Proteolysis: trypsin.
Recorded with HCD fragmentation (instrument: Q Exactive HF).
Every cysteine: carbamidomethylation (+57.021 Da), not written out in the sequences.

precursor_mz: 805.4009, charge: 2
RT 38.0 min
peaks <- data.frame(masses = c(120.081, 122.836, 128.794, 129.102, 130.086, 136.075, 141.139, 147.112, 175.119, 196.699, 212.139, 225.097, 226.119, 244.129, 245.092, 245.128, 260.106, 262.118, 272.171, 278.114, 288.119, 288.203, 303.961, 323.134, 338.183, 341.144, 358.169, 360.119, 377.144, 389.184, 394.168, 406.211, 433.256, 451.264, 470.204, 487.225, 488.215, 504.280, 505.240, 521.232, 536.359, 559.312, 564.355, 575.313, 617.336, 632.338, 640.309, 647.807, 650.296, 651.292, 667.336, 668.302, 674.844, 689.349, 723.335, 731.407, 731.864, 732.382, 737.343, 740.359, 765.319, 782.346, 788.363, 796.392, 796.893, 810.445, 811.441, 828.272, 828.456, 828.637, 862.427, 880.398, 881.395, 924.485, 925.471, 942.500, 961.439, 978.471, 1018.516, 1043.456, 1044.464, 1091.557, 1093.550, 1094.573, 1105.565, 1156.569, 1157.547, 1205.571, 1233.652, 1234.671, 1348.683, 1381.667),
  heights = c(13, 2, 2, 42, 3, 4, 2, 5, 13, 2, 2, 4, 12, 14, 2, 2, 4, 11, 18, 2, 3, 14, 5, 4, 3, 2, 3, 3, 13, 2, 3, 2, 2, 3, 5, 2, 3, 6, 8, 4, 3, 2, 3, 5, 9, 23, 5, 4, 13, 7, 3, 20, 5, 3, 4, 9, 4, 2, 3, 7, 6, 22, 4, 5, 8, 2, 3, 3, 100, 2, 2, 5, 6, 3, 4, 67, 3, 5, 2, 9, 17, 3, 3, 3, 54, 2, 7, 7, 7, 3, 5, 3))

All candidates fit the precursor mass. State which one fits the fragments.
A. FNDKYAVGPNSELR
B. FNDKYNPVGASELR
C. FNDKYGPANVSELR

FNDKYNPVGASELR, option B. Match counts for b and y ions: 14 for A, 20 for B and 14 for C.

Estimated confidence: 0.99
Labelled peaks:
F immonium	120.081
Y immonium	136.075
y_1	175.119
int DK	244.129
b_2-NH3	245.092
b_2	262.118
int YN	278.114
int ASE	288.119
y_2	288.203
int NDK	358.169
b_3-NH3	360.119
b_3	377.144
y_8-NH3++	406.211
b_4-H2O	487.225
b_4-NH3	488.215
y_4	504.280
b_4	505.240
int NDKY	521.232
y_5	575.313
y_11++	617.336
y_6	632.338
a_5	640.309
b_5-H2O	650.296
b_5	668.302
y_12++	674.844
y_7	731.407
y_13++	731.864
b_6-NH3	765.319
b_6	782.346
precursor-H2O++	796.392
precursor-NH3++	796.893
y_8-H2O	810.445
y_8-NH3	811.441
y_8	828.456
y_9-H2O	924.485
y_9-NH3	925.471
y_9	942.500
b_8-NH3	961.439
b_8	978.471
y_10	1105.565
y_11	1233.652
y_12	1348.683